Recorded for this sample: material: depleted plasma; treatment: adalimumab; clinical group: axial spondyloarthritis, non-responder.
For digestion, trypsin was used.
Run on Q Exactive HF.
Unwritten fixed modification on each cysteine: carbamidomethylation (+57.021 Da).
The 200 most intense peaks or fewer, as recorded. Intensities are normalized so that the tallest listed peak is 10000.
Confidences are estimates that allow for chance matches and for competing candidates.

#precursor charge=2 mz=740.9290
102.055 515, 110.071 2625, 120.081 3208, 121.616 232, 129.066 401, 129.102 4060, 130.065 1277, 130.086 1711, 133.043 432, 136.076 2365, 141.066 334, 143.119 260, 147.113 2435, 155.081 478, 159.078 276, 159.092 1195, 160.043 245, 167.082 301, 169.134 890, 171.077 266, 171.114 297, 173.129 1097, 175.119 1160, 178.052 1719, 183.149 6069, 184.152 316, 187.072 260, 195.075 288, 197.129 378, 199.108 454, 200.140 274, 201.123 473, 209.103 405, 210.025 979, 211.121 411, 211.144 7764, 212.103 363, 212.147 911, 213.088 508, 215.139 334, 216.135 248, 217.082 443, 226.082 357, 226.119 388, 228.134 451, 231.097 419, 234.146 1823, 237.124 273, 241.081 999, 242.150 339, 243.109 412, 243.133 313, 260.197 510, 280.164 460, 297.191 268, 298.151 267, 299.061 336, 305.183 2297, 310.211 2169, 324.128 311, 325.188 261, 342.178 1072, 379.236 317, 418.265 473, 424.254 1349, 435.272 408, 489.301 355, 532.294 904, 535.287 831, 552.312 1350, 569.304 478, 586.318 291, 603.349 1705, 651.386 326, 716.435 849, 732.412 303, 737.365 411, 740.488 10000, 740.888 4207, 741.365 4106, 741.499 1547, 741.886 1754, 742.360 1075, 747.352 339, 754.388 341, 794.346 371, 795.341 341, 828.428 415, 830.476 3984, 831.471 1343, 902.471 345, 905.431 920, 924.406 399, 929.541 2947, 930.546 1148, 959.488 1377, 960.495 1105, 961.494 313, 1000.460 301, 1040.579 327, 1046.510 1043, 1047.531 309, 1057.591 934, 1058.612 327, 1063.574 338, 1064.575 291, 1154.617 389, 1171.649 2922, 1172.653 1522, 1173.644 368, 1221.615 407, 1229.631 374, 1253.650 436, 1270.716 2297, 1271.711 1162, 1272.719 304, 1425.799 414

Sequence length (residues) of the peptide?
14 residues long.

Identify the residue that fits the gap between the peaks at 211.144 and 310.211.
Between the peaks lies a gap of 99.067, matching valine (V), for which the residue mass is 99.068.

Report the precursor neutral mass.
In daltons, 1479.843, from (m/z − 1.00728) × 2.

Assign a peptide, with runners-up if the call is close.
PLVNQVNINALASK (firm)

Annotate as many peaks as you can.
y1-H2O (129.10), y1-NH3 (130.09), internal AS-H2O (141.07), y1 (147.11), internal AS (159.08), a2 (183.15), a2 M+1 (184.15), internal QV-CO (200.14), b2 (211.14), b2 M+1 (212.15), y2-H2O (216.14), internal QV (228.13), y2 (234.15), internal NQ (243.11), y3 (305.18), b3 (310.21), internal VNQ (342.18), y4 (418.27), b4 (424.25), y5 (489.30), b5-NH3 (535.29), b5 (552.31), y11++ (586.32), y6 (603.35), b6 (651.39), y7 (716.44), prec-NH3++ (732.41), y8 (830.48), y9 (929.54), y9 M+1 (930.55), y10-NH3 (1040.58), y10 (1057.59), b10 (1063.57), b10 M+1 (1064.58), y11-NH3 (1154.62), y11 (1171.65), y11 M+1 (1172.65), y12 (1270.72), y12 M+1 (1271.71), y12 M+2 (1272.72)

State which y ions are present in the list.
y1, y2, y3, y4, y5, y6, y7, y8, y9, y10, y11 and y12.